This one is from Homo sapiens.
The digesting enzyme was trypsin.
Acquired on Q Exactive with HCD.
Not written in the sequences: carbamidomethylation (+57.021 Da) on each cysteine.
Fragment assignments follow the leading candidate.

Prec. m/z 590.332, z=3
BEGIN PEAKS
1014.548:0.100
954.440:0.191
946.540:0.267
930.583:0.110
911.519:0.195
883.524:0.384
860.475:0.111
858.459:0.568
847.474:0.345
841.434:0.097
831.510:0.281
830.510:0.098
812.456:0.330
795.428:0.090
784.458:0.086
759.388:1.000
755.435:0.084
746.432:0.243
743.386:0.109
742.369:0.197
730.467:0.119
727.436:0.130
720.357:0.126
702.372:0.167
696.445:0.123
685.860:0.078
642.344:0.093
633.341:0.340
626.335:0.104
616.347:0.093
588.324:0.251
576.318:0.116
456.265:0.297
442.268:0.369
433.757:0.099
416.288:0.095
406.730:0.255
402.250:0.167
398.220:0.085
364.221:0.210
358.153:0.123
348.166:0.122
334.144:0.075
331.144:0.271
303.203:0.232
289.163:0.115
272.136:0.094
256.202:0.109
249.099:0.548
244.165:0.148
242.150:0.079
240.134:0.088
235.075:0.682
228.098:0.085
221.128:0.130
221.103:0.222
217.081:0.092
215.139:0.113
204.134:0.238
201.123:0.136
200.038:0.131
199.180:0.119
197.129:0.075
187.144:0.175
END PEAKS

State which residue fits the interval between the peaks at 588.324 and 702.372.
Observed difference: 114.048. Matching residue: asparagine (N). Residue mass: 114.043.

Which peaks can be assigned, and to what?
y2 = 289.16, y3 = 402.25, y4 = 588.32, y5 = 702.37, y6 = 759.39, y7 = 858.46, y9 = 1014.55, b5 = 642.34, b6 = 755.44, b7 = 812.46, b7++ = 406.73, b8 = 911.52, b8++ = 456.27, y2-NH3 = 272.14, y6-NH3 = 742.37, y7-NH3 = 841.43, b7-NH3 = 795.43, b7-NH3++ = 398.22, a6 = 727.44, a7 = 784.46, a8 = 883.52, int. HYG = 358.15

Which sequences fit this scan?
KRHYGLGVVGNWLNR (99%)